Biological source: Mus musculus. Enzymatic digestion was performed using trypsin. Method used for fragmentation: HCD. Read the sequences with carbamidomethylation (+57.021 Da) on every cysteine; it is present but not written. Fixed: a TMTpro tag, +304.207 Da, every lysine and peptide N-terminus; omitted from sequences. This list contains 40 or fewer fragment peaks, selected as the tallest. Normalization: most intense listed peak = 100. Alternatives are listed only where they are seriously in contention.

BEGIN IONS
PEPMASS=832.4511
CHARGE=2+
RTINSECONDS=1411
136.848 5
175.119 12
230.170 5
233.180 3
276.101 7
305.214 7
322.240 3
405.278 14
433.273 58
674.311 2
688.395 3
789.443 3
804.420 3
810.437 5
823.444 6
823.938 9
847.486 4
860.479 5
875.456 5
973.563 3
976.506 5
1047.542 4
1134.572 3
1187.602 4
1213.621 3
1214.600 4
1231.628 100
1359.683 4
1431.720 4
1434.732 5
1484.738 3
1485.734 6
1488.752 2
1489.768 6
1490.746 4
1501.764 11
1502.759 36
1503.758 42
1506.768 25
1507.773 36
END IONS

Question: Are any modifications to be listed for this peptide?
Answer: No.

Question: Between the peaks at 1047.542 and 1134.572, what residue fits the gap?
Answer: The gap is 87.030, which matches serine (S), residue mass 87.032.

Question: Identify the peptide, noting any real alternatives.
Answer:
1. QPSATALNTTAER [99%]

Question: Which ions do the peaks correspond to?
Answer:
| m/z | ion |
|---|---|
| 175.119 | y1+ |
| 305.214 | tag ion |
| 405.278 | a1+ |
| 433.273 | b1+ |
| 674.311 | y6-NH3+ |
| 688.395 | b4+ |
| 789.443 | b5+ |
| 804.420 | y7+ |
| 823.444 | prec-H2O++ |
| 823.938 | prec-NH3++ |
| 860.479 | b6+ |
| 875.456 | y8+ |
| 973.563 | b7+ |
| 976.506 | y9+ |
| 1047.542 | y10+ |
| 1134.572 | y11+ |
| 1213.621 | y12-H2O+ |
| 1214.600 | y12-NH3+ |
| 1231.628 | y12+ |
| 1489.768 | b12+ |

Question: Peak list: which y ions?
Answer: y1, y7, y8, y9, y10, y11 and y12.